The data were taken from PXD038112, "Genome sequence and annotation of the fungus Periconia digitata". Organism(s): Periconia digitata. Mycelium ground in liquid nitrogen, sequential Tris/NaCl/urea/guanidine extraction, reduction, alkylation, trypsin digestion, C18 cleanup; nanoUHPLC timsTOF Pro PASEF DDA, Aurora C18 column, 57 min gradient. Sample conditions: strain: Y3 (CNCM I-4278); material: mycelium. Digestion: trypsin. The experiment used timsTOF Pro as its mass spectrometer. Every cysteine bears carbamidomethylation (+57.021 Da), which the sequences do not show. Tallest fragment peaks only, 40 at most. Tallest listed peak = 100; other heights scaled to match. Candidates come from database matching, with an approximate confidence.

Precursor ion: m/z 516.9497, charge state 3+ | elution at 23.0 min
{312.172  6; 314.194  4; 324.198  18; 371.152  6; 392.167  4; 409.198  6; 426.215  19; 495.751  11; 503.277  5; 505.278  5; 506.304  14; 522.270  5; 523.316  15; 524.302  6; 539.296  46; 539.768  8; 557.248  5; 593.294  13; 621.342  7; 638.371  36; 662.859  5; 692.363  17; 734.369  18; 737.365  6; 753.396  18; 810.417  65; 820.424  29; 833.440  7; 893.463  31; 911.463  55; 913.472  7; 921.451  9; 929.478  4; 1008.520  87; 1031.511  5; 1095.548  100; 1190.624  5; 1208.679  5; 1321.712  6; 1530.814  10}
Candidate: QVLISPTGDVINHR [0.99]
Formula: C67H113N21O21
Theoretical neutral mass: 1547.8420 Da
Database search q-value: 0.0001
Protein match: Cyanide hydratase (PDIGIT_LOCUS6106, A0A9W4UBP4)
Residues: 113-126
Protein's organism: Periconia digitata
Residues whose order the peaks leave open: Q1-V2, H13-R14
Fragment annotation:
{312.172  6 [y_2]; 314.194  4 [none]; 324.198  18 [none]; 371.152  6 [internal PTGD]; 392.167  4 [none]; 409.198  6 [y_3-17]; 426.215  19 [y_3]; 495.751  11 [y_9-18^2+]; 503.277  5 [none]; 505.278  5 [none]; 506.304  14 [none]; 522.270  5 [y_4-17]; 523.316  15 [b_5-18]; 524.302  6 [b_5-17]; 539.296  46 [y_4]; 539.768  8 [y_10-17^2+]; 557.248  5 [none]; 593.294  13 [none]; 621.342  7 [y_5-17]; 638.371  36 [y_5]; 662.859  5 [none]; 692.363  17 [none]; 734.369  18 [none]; 737.365  6 [none]; 753.396  18 [y_6]; 810.417  65 [y_7]; 820.424  29 [none]; 833.440  7 [none]; 893.463  31 [b_9-18]; 911.463  55 [y_8]; 913.472  7 [none]; 921.451  9 [none]; 929.478  4 [none]; 1008.520  87 [y_9]; 1031.511  5 [none]; 1095.548  100 [y_10]; 1190.624  5 [y_11-18]; 1208.679  5 [none]; 1321.712  6 [y_12]; 1530.814  10 [none]}